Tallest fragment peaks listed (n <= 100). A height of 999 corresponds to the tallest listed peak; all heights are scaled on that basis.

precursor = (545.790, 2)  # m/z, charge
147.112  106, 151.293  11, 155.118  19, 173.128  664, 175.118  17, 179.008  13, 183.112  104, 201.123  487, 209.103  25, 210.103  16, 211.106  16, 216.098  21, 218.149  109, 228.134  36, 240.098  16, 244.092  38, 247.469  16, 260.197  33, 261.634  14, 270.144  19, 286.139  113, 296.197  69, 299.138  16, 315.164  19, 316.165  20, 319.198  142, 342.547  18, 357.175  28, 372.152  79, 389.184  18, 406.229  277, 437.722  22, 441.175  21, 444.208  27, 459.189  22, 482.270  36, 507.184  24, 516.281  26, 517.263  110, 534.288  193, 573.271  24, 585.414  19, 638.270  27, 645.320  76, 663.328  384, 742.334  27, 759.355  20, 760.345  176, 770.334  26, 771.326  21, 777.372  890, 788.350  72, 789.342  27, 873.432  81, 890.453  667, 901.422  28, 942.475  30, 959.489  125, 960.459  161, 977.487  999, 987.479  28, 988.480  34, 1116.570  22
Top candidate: ISLNEQSTAK
P(correct): 0.99
PTMs: none
Elemental formula: C45H79N13O18
Explained intensity: 85%
Backbone bonds with an ion: 9 of 9
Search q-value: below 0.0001
From protein: Uncharacterized protein (Bd0161, Q6MRC7)
Protein positions: 317-326
Protein's organism: Bdellovibrio bacteriovorus
Observed mass: 1089.565 Da
Order not fixed by the main ion series: none
Explained peaks: 147.11 [y1], 173.13 [a2], 183.11 [b2-18], 201.12 [b2], 216.10 [int QS], 218.15 [y2], 228.13 [int LN], 244.09 [int NE], 296.20 [b3-18], 315.16 [int SLN], 319.20 [y3], 357.18 [int LNE], 372.15 [int NEQ], 406.23 [y4], 444.21 [int SLNE], 516.28 [y5-18], 517.26 [y5-17], 534.29 [y5], 645.32 [y6-18], 663.33 [y6], 759.36 [y7-18], 760.35 [y7-17], 777.37 [y7], 873.43 [b8], 890.45 [y8], 960.46 [y9-17], 977.49 [y9]

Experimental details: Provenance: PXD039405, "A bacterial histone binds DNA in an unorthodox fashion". Conditions of this sample: organism: Bdellovibrio bacteriovorus; material: cells; extract: whole cell extract; method: Q Exactive, HCD, 120 min gradient. Cleavage enzyme: trypsin. Fragmentation was carried out by HCD.